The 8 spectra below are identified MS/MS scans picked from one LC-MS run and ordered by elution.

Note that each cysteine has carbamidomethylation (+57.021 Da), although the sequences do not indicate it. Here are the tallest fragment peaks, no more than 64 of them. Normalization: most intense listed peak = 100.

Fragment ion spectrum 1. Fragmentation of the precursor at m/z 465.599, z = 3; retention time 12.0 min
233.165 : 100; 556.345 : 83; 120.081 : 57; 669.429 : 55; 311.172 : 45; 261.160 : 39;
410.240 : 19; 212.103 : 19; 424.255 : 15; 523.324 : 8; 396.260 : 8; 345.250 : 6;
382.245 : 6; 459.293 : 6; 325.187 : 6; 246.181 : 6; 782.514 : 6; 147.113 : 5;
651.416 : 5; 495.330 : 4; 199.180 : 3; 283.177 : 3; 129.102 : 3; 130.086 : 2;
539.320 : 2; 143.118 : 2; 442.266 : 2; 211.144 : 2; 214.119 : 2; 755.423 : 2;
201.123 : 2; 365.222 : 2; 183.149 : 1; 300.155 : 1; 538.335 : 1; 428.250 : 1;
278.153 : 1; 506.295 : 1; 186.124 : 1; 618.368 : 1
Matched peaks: 147.11 is y1 +K, 278.15 is y2 +M, 618.37 is y5 +INL, 755.42 is y6 +H, 129.10 is y1-H2O, 130.09 is y1-NH3, 143.12 is a2
Peptide call: VADLLQHINLMK
Confidence: 0.90
Next best: none found

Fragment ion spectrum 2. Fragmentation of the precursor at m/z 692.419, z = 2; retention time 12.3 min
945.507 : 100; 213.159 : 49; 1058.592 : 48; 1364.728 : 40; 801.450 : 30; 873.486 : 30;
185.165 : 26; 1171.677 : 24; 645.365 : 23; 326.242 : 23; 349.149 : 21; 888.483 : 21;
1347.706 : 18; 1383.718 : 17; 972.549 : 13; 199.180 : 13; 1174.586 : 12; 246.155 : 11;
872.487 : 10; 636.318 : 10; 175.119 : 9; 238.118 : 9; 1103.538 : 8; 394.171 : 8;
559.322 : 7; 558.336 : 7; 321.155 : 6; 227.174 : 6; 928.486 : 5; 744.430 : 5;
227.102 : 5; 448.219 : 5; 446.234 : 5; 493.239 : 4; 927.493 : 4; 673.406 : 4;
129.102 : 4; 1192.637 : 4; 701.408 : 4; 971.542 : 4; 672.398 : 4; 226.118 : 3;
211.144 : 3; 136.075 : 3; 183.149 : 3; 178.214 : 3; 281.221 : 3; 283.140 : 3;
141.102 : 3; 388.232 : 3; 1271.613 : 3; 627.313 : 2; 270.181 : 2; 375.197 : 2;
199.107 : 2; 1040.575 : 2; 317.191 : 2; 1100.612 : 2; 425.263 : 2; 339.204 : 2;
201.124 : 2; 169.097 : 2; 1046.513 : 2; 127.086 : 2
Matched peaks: 175.12 is y1 +R, 246.16 is y2 +A, 317.19 is y3 +A, 388.23 is y4 +A, 558.34 is y6 +GL, 645.37 is y7 +S, 744.43 is y8 +V, 801.45 is y9 +G, 888.48 is y10 +S, 945.51 is y11 +G, 1058.59 is y12 +I, 1171.68 is y13 +I, 213.16 is b2 +VI, 326.24 is b3 +I, 927.49 is y11-H2O, 928.49 is y11-NH3, 1040.58 is y12-H2O, 185.17 is a2, 199.18 is II-CO internal, 227.17 is II internal
Peptide call: VIIIGSGVSGLAAAR
Confidence: 0.99
Next best: none found

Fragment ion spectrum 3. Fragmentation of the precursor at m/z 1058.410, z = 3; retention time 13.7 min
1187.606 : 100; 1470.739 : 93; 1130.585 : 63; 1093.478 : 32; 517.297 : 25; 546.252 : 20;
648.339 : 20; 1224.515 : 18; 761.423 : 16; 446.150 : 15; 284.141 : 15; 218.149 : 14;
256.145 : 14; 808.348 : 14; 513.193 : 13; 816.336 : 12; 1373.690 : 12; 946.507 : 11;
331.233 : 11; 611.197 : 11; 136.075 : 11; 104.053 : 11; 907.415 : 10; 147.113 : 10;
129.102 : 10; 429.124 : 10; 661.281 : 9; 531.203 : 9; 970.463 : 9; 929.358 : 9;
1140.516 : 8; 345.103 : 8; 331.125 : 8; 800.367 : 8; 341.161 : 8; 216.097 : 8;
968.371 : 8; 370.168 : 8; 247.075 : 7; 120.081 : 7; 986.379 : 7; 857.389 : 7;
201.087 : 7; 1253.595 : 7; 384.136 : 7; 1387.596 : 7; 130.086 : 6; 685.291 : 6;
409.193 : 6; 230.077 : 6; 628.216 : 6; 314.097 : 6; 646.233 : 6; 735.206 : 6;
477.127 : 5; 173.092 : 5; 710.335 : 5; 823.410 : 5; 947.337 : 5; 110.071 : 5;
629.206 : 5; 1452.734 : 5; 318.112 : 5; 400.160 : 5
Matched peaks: 147.11 is y1 +K, 409.19 is y3 +MM, 546.25 is y4 +H, 661.28 is y5 +D, 808.35 is y6 +F, 907.42 is y7 +V, 1093.48 is y9 +GE, 1224.52 is y10 +M, 1387.60 is y11 +Y, 247.08 is b2 +MD, 477.13 is b4 +DD, 735.21 is b6 +EE, 129.10 is y1-H2O, 130.09 is y1-NH3, 685.29 is y11-H2O^2, 318.11 is MGE internal, 384.14 is DHM internal, 400.16 is FDH internal, 531.20 is FDHM internal, 104.05 is imm M, 110.07 is imm H, 120.08 is imm F, 136.08 is imm Y
Peptide call: MDDDEEMKNQCFGGEYMGEVFDHMMK
Confidence: 0.90
Next best: none found

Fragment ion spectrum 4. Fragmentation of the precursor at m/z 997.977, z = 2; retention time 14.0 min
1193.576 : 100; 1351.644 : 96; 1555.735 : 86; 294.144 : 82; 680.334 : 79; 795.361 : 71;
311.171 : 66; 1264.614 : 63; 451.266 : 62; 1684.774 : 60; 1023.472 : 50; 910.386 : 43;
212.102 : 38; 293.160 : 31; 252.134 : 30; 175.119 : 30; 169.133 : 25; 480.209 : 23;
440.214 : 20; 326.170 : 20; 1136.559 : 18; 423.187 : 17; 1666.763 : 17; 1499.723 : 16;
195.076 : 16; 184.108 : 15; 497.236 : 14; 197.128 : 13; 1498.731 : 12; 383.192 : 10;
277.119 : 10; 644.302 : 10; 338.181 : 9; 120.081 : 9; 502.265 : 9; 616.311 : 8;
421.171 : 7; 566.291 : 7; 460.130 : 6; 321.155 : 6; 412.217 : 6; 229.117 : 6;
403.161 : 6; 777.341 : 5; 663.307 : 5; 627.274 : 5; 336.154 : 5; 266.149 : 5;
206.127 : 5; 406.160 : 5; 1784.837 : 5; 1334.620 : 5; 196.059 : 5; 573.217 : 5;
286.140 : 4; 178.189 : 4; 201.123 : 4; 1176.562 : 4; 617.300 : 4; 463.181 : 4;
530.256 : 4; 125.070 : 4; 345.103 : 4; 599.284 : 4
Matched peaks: 175.12 is y1 +R, 338.18 is y2 +Y, 451.27 is y3 +L, 566.29 is y4 +D, 680.33 is y5 +N, 795.36 is y6 +D, 910.39 is y7 +D, 1023.47 is y8 +I, 1136.56 is y9 +L, 1193.58 is y10 +G, 1264.61 is y11 +A, 1351.64 is y12 +S, 1555.74 is y14 +GF, 1684.77 is y15 +E, 212.10 is b2 +NP, 311.17 is b3 +V, 440.21 is b4 +E, 497.24 is b5 +G, 644.30 is b6 +F, 321.16 is y2-NH3, 663.31 is y5-NH3, 1334.62 is y12-NH3, 1666.76 is y15-H2O, 195.08 is b2-NH3, 293.16 is b3-H2O, 294.14 is b3-NH3, 423.19 is b4-NH3, 480.21 is b5-NH3, 627.27 is b6-NH3, 184.11 is a2, 412.22 is a4, 616.31 is a6, 169.13 is PV-CO internal, 197.13 is PV internal, 201.12 is VE-CO internal, 229.12 is VE internal, 286.14 is VEG internal, 326.17 is PVE internal, 345.10 is DDN internal, 383.19 is PVEG internal, 421.17 is EGFS internal, 460.13 is DDND internal, 530.26 is PVEGF internal, 120.08 is imm F
Peptide call: NPVEGFSAGLIDDNDLYR
Confidence: 0.99
Next best: none found

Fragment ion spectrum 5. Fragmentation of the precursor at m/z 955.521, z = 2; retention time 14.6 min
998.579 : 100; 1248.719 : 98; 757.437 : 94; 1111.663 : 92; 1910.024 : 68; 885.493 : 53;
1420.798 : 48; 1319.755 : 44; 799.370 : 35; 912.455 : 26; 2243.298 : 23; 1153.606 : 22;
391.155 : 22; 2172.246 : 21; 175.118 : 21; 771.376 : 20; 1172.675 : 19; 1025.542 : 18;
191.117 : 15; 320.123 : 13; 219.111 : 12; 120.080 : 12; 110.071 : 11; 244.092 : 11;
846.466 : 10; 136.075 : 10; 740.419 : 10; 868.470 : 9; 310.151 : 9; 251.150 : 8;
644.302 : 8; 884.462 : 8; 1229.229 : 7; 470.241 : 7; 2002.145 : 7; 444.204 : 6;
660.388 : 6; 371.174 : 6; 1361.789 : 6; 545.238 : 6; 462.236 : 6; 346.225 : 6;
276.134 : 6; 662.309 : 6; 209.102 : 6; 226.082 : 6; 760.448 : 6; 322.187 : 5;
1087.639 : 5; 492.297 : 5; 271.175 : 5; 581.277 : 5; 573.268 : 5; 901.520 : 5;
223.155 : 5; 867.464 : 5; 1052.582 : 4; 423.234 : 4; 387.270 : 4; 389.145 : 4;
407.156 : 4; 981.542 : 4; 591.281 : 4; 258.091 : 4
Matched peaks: 175.12 is y1 +R, 387.27 is y3 +VL, 660.39 is y5 +CL, 757.44 is y6 +P, 885.49 is y7 +Q, 998.58 is y8 +L, 1111.66 is y9 +L, 1248.72 is y10 +H, 1319.76 is y11 +A, 1420.80 is y12 +T, 760.45 is y13^2 +V, 846.47 is y15^2 +GD, 219.11 is b2 +AF, 276.13 is b3 +G, 391.16 is b4 +D, 591.28 is b6 +VT, 662.31 is b7 +A, 799.37 is b8 +H, 912.46 is b9 +L, 1025.54 is b10 +L, 1153.61 is b11 +Q, 868.47 is b16^2, 271.18 is y2-NH3, 740.42 is y6-NH3, 981.54 is y8-NH3, 573.27 is b6-H2O, 644.30 is b7-H2O, 191.12 is a2, 771.38 is a8, 884.46 is a9, 1910.02 is p, 209.10 is AH internal, 223.16 is HL-CO internal, 251.15 is HL internal, 258.09 is PC internal, 310.15 is TAH internal, 320.12 is FGD internal, 322.19 is AHL internal, 371.17 is PCL internal, 423.23 is TAHL internal, 470.24 is PCLV internal, 110.07 is imm H, 120.08 is imm F
Peptide call: AFGDVTAHLLQPCLVLR
Confidence: 0.99
Next best: none found

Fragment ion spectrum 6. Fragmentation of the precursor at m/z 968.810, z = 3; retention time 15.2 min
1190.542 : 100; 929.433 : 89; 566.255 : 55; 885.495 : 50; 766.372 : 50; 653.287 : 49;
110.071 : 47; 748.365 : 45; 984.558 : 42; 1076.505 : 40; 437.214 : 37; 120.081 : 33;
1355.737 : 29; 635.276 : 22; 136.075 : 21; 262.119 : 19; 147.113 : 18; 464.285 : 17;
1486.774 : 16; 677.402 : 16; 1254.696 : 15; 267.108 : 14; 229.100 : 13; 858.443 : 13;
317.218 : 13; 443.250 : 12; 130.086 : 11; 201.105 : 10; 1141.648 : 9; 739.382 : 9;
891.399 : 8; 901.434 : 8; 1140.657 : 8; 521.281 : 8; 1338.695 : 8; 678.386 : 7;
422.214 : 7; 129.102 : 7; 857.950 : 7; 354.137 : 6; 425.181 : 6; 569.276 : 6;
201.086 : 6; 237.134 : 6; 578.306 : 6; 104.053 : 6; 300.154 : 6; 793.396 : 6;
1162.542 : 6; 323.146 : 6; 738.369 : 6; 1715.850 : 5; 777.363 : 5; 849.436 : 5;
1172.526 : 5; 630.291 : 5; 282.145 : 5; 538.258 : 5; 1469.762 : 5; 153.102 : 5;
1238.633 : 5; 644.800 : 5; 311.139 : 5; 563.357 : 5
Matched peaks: 147.11 is y1 +K, 317.22 is y3 +GI, 464.29 is y4 +F, 563.36 is y5 +V, 677.40 is y6 +N, 885.50 is y8 +HA, 443.25 is y8^2, 984.56 is y9 +V, 1140.66 is y11 +GV, 1254.70 is y12 +N, 1355.74 is y13 +T, 1486.77 is y14 +M, 857.95 is y16^2 +PM, 201.09 is b2 +[+42.0106]-AS, 300.15 is b3 +V, 437.21 is b4 +H, 566.26 is b5 +E, 653.29 is b6 +S, 766.37 is b7 +L, 929.43 is b8 +Y, 1076.51 is b9 +F, 1190.54 is b10 +N, 129.10 is y1-H2O, 130.09 is y1-NH3, 1338.70 is y13-NH3, 1469.76 is y14-NH3, 849.44 is y16-NH3^2, 282.15 is b3-H2O, 635.28 is b6-H2O, 748.37 is b7-H2O, 1172.53 is b10-H2O, 1162.54 is b21-H2O^2, 538.26 is a5, 901.43 is a8, 201.11 is PM-CO internal, 229.10 is PM internal, 237.13 is VH internal, 262.12 is FN internal, 267.11 is HE internal, 311.14 is YF internal, 323.15 is HAN internal, 354.14 is HES internal, 422.21 is VHAN internal, 425.18 is YFN internal, 104.05 is imm M, 110.07 is imm H, 120.08 is imm F, 136.08 is imm Y
Peptide call: [+42.0106]-ASVHESLYFNPMMTNGVVHANVFGIK
Confidence: 0.99
Next best: none found

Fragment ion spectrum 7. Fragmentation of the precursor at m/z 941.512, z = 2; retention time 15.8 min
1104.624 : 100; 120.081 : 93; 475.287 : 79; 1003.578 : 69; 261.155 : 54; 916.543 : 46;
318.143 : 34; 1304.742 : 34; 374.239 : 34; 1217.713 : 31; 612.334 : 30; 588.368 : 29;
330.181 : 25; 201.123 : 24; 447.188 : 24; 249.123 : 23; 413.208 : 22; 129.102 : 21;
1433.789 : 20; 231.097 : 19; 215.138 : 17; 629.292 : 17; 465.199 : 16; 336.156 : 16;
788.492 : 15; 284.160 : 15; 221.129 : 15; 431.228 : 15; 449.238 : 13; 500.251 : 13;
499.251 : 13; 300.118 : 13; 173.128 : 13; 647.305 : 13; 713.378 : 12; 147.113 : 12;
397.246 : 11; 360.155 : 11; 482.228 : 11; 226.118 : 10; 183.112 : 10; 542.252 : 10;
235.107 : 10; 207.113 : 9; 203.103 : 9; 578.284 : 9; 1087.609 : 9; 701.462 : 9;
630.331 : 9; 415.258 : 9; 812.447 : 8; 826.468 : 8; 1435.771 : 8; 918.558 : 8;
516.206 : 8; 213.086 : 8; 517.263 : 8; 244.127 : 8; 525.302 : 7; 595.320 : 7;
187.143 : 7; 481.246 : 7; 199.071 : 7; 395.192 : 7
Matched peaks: 147.11 is y1 +K, 261.16 is y2 +N, 374.24 is y3 +L, 475.29 is y4 +T, 588.37 is y5 +L, 701.46 is y6 +L, 788.49 is y7 +S, 916.54 is y9 +GA, 1003.58 is y10 +S, 1104.62 is y11 +T, 1217.71 is y12 +L, 1304.74 is y13 +S, 1433.79 is y14 +E, 201.12 is b2 +LS, 449.24 is b4 +FT, 578.28 is b5 +E, 129.10 is y1-H2O, 244.13 is y2-NH3, 1087.61 is y11-NH3, 183.11 is b2-H2O, 330.18 is b3-H2O, 431.23 is b4-H2O, 647.31 is b6-H2O, 173.13 is a2, 187.14 is LT-CO internal, 203.10 is TE-CO internal, 207.11 is SF-CO internal, 213.09 is TE-H2O internal, 215.14 is LT internal, 221.13 is FT-CO internal, 231.10 is TE internal, 235.11 is SF internal, 249.12 is FT internal, 318.14 is SFT-H2O internal, 336.16 is SFT internal, 415.26 is SLLT internal, 465.20 is SFTE internal, 120.08 is imm F
Peptide call: LSFTESLTSGASLLTLNK
Confidence: 0.99
Next best: none found

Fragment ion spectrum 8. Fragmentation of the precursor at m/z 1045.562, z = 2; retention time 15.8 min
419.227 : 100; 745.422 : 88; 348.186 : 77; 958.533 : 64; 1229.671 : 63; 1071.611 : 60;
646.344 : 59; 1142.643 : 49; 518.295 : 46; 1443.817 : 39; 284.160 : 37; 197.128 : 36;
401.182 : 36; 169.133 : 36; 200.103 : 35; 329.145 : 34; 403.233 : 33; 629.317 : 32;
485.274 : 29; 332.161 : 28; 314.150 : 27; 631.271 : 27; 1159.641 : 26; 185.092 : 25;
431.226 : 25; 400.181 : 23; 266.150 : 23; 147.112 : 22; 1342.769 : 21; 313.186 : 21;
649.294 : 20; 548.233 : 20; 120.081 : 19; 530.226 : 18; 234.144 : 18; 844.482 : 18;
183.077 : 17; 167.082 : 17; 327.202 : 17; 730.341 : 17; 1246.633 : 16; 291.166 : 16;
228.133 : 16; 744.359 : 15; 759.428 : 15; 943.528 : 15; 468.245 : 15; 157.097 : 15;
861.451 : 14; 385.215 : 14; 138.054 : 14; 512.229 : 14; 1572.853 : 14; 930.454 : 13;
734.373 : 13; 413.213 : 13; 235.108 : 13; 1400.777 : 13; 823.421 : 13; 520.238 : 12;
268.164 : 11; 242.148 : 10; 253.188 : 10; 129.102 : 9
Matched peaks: 147.11 is y1 +K, 234.14 is y2 +S, 291.17 is y3 +G, 348.19 is y4 +G, 419.23 is y5 +A, 518.30 is y6 +V, 646.34 is y7 +Q, 745.42 is y8 +V, 844.48 is y9 +V, 958.53 is y10 +N, 1071.61 is y11 +L, 1142.64 is y12 +A, 1229.67 is y13 +S, 1342.77 is y14 +L, 1443.82 is y15 +T, 197.13 is b2 +VP, 284.16 is b3 +S, 431.23 is b4 +F, 861.45 is b8, 1246.63 is b12, 1572.85 is b15 +VVQ, 129.10 is y1-H2O, 629.32 is y7-NH3, 266.15 is b3-H2O, 413.21 is b4-H2O, 730.34 is b7-H2O, 930.45 is b9-H2O, 169.13 is a2, 403.23 is a4, 157.10 is PS-CO internal, 167.08 is PS-H2O internal, 185.09 is PS internal, 228.13 is LN internal, 235.11 is SF internal, 313.19 is NVV internal, 314.15 is PSF-H2O internal, 327.20 is LNV internal, 332.16 is PSF internal, 548.23 is PSFSE internal, 120.08 is imm F
Peptide call: VPSFSETLSALNVVQVAGGSK
Confidence: 0.99
Next best: none found

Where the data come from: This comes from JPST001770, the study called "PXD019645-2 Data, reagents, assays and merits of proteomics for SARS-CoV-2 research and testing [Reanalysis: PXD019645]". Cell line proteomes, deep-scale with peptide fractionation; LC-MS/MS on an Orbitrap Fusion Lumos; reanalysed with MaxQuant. For digestion, trypsin was used. Spectrometer: Orbitrap Fusion Lumos.